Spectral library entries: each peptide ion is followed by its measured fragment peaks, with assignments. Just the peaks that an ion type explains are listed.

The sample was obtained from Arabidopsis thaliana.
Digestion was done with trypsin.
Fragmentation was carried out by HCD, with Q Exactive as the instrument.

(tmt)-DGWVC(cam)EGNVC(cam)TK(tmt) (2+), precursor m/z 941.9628
- 230.170 (100) [tag ion],
- 345.196 (21) [b(1)],
- 376.274 (22) [y(1)],
- 402.216 (10) [b(2)],
- 477.325 (11) [y(2)],
- 560.301 (23) [a(3)],
- 588.297 (31) [b(3)],
- 637.354 (23) [y(3)],
- 687.362 (20) [b(4)],
- 907.486 (19) [y(6)],
- 976.441 (13) [b(6)],
- 1147.497 (14) [b(8)],
- 1196.559 (26) [y(8)],
- 1295.633 (12) [y(9)]
Est. probability: 99%

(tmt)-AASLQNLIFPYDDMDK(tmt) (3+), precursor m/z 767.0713
- 120.081 (15) [immonium F],
- 230.170 (31) [tag ion],
- 376.275 (63) [y(1)],
- 459.275 (25) [b(3)],
- 491.304 (18) [y(2)],
- 556.760 (10) [y(7)^2+],
- 572.359 (37) [b(4)],
- 622.341 (22) [y(3)],
- 630.286 (11) [y(8)^2+],
- 700.418 (53) [b(5)],
- 737.369 (24) [y(4)],
- 814.463 (100) [b(6)],
- 852.391 (29) [y(5)],
- 899.546 (8) [a(7)],
- 927.549 (58) [b(7)],
- 1015.456 (24) [y(6)],
- 1040.633 (21) [b(8)],
- 1112.511 (70) [y(7)],
- 1187.699 (8) [b(9)],
- 1259.574 (27) [y(8)]
Est. probability: 99%

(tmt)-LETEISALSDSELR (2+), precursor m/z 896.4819
- 175.119 (45) [y(1)],
- 230.170 (77) [tag ion],
- 271.177 (18) [y(2)-NH3],
- 288.203 (56) [y(2)],
- 315.259 (22) [a(1)],
- 343.253 (37) [b(1)],
- 444.303 (13) [a(2)],
- 472.296 (43) [b(2)],
- 504.278 (100) [y(4)],
- 573.341 (14) [b(3)],
- 674.391 (14) [a(4)],
- 702.387 (54) [b(4)],
- 787.475 (10) [a(5)],
- 815.473 (41) [b(5)],
- 819.419 (10) [y(7)],
- 884.496 (11) [b(6)-H2O],
- 887.478 (43) [precursor-H2O^2+],
- 890.461 (15) [y(8)],
- 902.504 (28) [b(6)],
- 955.527 (14) [b(7)-H2O],
- 973.540 (38) [b(7)],
- 977.491 (37) [y(9)],
- 1086.626 (23) [b(8)],
- 1090.569 (34) [y(10)],
- 1219.618 (16) [y(11)],
- 1288.688 (37) [b(10)],
- 1320.665 (34) [y(12)],
- 1449.702 (33) [y(13)],
- 1504.758 (15) [b(12)]
Est. probability: 99%

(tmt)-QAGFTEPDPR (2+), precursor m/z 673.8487
- 158.093 (2) [y(1)-NH3],
- 175.119 (13) [y(1)],
- 230.170 (6) [tag ion],
- 254.161 (2) [y(2)-H2O],
- 255.144 (7) [y(2)-NH3],
- 272.171 (100) [y(2)],
- 330.233 (3) [a(1)],
- 358.228 (9) [b(1)],
- 401.270 (1) [a(2)],
- 429.265 (5) [b(2)],
- 486.286 (4) [b(3)],
- 605.361 (3) [a(4)],
- 633.355 (6) [b(4)],
- 706.407 (1) [a(5)],
- 716.397 (1) [b(5)-H2O],
- 734.402 (5) [b(5)],
- 835.451 (3) [a(6)],
- 845.435 (1) [b(6)-H2O],
- 863.445 (12) [b(6)],
- 1057.522 (1) [b(8)-H2O],
- 1075.524 (35) [b(8)]
Est. probability: 99%

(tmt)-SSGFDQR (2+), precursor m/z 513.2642
- 158.092 (5) [y(1)-NH3],
- 175.119 (25) [y(1)],
- 230.170 (32) [tag ion],
- 285.166 (6) [y(2)-H2O],
- 286.149 (11) [y(2)-NH3],
- 303.177 (100) [y(2)],
- 317.202 (7) [b(1)],
- 461.254 (9) [b(3)],
- 580.326 (9) [a(4)],
- 608.325 (13) [b(4)],
- 723.350 (81) [b(5)],
- 851.417 (7) [b(6)]
Est. probability: 95%